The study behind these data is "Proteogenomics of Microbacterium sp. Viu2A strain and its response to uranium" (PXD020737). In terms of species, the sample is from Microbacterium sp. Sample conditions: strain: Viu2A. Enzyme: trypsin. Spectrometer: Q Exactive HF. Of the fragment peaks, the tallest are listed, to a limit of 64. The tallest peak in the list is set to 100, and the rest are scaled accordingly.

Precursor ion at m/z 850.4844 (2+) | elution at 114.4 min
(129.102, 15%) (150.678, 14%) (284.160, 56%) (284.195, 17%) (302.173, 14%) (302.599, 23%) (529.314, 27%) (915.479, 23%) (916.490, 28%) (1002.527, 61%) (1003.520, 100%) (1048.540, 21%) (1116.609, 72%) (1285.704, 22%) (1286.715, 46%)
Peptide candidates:
* STLLGLISGTVEPTVGR: 0.90
PTMs: none; Elemental formula: C74H130N20O25; Monoisotopic mass: 1698.9516 Da; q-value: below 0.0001; Neutral mass: 1698.954 Da; Stretches of unproven order: S1-L3, G5-I7, G9-E12, P13-R17
Interpreted peaks:
* 284.16 = b3-H2O
* 302.17 = b3
* 529.31 = y5
* 915.48 = y9
* 1002.53 = y10
* 1285.70 = y13